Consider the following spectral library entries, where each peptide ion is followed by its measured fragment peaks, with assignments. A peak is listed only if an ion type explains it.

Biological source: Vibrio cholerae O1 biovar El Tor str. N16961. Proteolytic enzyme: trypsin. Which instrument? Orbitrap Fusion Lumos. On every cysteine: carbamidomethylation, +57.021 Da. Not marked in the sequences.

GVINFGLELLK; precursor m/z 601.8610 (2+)
102.0550 2 imm(E)
120.0811 13 imm(F)
129.1025 64 a2
130.0867 6 y1-NH3
143.1184 4 GL-CO internal
147.1129 18 y1
157.0974 20 b2
171.1128 6 GL internal
185.1655 4 VI-CO internal
199.1805 5 LL-CO internal
200.1397 6 IN-CO internal
213.1598 2 VI internal
215.1394 3 LE-CO internal
227.1749 4 LL internal
228.1346 30 IN internal
234.1228 5 NF-CO internal
243.1320 4 LE internal
252.1703 3 b3-H2O
260.1971 14 y2
262.1192 7 NF internal
270.1813 12 b3
300.1554 8 GLE internal
318.1815 2 FGL internal
319.1412 9 NFG internal
373.2813 14 y3
375.2043 3 INF internal
384.2247 3 b4
413.2397 10 GLEL internal
432.2231 5 INFG internal
447.2222 5 FGLE internal
484.3173 3 y4-H2O
502.3242 15 y4
531.2954 4 b5
571.2867 2 b6-NH3
592.8578 2 precursor-H2O^2
615.4083 10 y5
672.4297 68 y6
819.4984 69 y7
916.5146 22 y8-NH3
933.5408 100 y8
1029.6024 9 y9-NH3
1046.6248 36 y9
P(correct): 99%

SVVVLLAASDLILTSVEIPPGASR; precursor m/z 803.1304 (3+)
102.0551 13 imm(E)
159.1123 16 a2
175.1188 24 y1
187.1070 26 b2
230.1134 13 AAS internal
286.1772 29 b3
292.6606 16 y6^2
385.2447 19 b4
487.2669 9 y5
498.3298 16 b5
567.2883 11 y6-NH3
584.3167 100 y6
697.4001 21 y7
826.4446 51 y8
925.5021 20 y9
1012.5245 19 y10
1113.5771 26 y11
1226.6790 17 y12
P(correct): 99%

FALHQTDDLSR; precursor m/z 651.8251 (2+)
110.0716 79 imm(H)
120.0811 27 imm(F)
175.1192 44 y1
191.1176 18 a2
219.1133 41 b2
245.1258 7 y2-NH3
322.1894 9 ALH internal
375.2361 40 y3
441.2626 20 a4
469.2590 14 b4
477.2292 11 y8-H2O^2
486.2288 76 y8^2
490.2648 30 y4
534.2589 8 y9-NH3^2
542.7729 21 y9^2
578.2944 9 y10^2
597.3215 10 b5
605.2936 15 y5
642.8261 12 precursor-H2O^2
643.3221 15 precursor-NH3^2
706.3387 66 y6
816.3869 27 y7-H2O
817.3698 31 y7-NH3
834.3958 100 y7
928.4288 10 b8
971.4554 66 y8
1084.5482 11 y9
P(correct): 99%

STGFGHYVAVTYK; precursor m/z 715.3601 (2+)
110.0714 31 imm(H)
120.0812 25 imm(F)
129.1026 58 y1-H2O
130.0864 42 y1-NH3
136.0759 100 imm(Y)
147.1131 73 y1
161.0921 16 a2
171.0767 15 b2-H2O
171.1131 15 VA internal
189.0869 20 b2
228.0981 34 b3-H2O
292.1671 10 y2-H2O
310.1761 67 y2
358.1513 14 GHY internal
411.2246 51 y3
490.7611 26 y8^2
510.2951 12 y4
519.2769 14 y9^2
559.2660 23 a6
569.2523 11 b6-H2O
581.3319 30 y5
587.2560 23 b6
592.8109 13 y10^2
621.3234 32 y11^2
671.8463 16 y12^2
672.3543 17 y12^2 13C
680.4029 28 y6
706.3618 21 precursor-H2O^2
722.3278 14 a7
750.3206 30 b7
843.4611 54 y7
849.3885 35 b8
920.4256 48 b9
980.5283 16 y8
1019.5017 39 b10
1037.5419 40 y9
1102.5336 39 b11-H2O
1120.5443 20 b11
1241.6470 16 y11
P(correct): 85%

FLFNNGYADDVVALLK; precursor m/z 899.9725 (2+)
120.0811 21 imm(F)
129.1025 13 y1-H2O
130.0857 4 y1-NH3
136.0760 100 imm(Y)
147.1131 11 y1
233.1651 14 a2
261.1592 12 b2
444.3131 7 y4
543.3833 4 y5
696.3662 7 y13^2
872.5020 5 y8
910.3924 9 b8-NH3
943.5498 11 y9
1163.6316 6 y11
P(correct): 99%

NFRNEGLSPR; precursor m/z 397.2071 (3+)
102.0554 12 imm(E)
112.0869 4 imm(R-NH3)
120.0810 22 imm(F)
136.5899 5 y2^2
158.0930 5 y1-NH3
173.1283 4 LS-CO internal
175.1191 41 y1
180.1057 8 y3^2
187.0713 3 EG internal
201.1232 3 LS internal
234.1240 14 a2
255.1454 26 y2-NH3
272.1719 50 y2
341.1910 3 y3-H2O
342.1814 8 y3-NH3
359.2043 100 y3
400.1975 4 RNE internal
401.1960 3 b3-NH3
418.2196 6 b3
454.2776 5 y4-H2O
464.7515 27 y8^2
472.2881 31 y4
511.3033 3 y5-H2O
515.2368 4 b4-NH3
529.3116 38 y5
532.2626 6 b4
538.2862 35 y9^2
644.2820 4 b5-NH3
661.3004 7 b5
701.2990 12 b6-NH3
718.3262 21 b6
755.3685 3 y7-NH3
814.3922 3 b7-NH3
P(correct): 99%